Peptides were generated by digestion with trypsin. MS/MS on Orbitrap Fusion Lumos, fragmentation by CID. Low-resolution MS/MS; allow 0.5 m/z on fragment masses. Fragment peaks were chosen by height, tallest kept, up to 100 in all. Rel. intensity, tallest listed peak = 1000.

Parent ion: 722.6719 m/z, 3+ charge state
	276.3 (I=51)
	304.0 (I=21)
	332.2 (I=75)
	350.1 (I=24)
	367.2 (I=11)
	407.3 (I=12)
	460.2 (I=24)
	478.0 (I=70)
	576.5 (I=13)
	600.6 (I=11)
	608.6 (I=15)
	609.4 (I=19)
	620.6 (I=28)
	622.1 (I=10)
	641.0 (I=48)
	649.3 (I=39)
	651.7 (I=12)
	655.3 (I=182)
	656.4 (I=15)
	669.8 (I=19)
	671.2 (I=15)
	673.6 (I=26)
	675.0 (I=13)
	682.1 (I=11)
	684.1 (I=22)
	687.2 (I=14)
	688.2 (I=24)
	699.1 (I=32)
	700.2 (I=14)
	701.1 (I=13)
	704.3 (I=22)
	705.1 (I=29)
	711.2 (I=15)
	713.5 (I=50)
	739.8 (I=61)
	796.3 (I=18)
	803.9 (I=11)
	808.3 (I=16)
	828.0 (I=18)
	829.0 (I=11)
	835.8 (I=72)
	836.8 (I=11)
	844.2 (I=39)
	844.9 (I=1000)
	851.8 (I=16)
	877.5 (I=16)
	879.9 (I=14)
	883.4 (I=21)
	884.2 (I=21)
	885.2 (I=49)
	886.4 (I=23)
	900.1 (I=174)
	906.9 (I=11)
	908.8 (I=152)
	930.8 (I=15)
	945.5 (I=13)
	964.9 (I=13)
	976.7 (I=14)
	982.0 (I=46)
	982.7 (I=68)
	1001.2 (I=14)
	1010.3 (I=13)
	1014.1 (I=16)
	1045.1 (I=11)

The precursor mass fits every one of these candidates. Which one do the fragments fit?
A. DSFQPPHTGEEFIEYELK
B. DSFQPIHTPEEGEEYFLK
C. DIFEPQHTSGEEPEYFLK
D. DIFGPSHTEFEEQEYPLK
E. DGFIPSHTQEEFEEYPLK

Answer B: DSFQPIHTPEEGEEYFLK. A count of matched b and y ions gives 11 for A, 20 for B, 6 for C, 4 for D and 3 for E.

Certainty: 0.99
Fragment matches:
478.0 b4
620.6 y10++
655.3 y16+++
688.2 b6
699.1 y5
700.2 y5 isotope
739.8 y12++
835.8 y14-H2O++
844.9 y14++
885.2 y7
886.4 y7 isotope
900.1 y15-H2O++ or y15-NH3++
908.8 y15++
982.7 y16++